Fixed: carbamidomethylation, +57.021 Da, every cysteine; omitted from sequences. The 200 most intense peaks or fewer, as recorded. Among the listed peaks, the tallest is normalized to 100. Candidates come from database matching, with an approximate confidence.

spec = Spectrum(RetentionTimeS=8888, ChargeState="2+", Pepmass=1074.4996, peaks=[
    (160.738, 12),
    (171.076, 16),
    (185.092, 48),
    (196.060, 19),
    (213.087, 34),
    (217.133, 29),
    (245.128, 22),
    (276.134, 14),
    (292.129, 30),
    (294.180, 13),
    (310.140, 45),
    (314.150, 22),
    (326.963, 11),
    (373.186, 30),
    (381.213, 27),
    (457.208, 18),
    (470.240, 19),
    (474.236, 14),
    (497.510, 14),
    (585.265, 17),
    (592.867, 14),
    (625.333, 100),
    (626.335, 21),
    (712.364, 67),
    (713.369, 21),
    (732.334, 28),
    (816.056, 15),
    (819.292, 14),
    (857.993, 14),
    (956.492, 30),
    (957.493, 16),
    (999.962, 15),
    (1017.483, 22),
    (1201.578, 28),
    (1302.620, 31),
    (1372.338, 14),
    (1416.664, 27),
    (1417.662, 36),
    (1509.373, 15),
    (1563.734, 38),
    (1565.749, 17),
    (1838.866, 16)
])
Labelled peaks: y2 at 294.180, y3 at 381.213, y5 at 625.333, y6 at 712.364, y8 at 956.492, y10 at 1201.578, y11 at 1302.620, y12 at 1416.664, y13 at 1563.734, y15 at 1838.866, b2 at 213.087, b3 at 310.140, b4 at 457.208, b5 at 585.265, b6 at 732.334, b3-H2O at 292.129, a2 at 185.092, int(PF-CO) at 217.133, int(PF) at 245.128, int(FQ) at 276.134, int(PFQ) at 373.186, int(PPFQ) at 470.240, y5+i at 626.335, y6+i at 713.369, y8+i at 957.493, y12+i at 1417.662
Peptide call: DPPFQFNTMNLMSPFSFK, secure
Modifications: none
Protein: 3-hydroxyanthranilate 3,4-dioxygenase (HAAO, A0A671V7P0)
Protein positions: 170-187
Neutral mass: 2146.985 Da
Stretches of unproven order: D1-P2, M9-N10, L11-M12, P14-F15, F17-K18

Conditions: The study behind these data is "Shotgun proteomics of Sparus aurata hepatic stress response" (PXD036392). Species of origin: Sparus aurata. Conditions of this sample: material: liver; trial: net handling; time: 45 days. The protease used was trypsin. Data acquired on Q Exactive.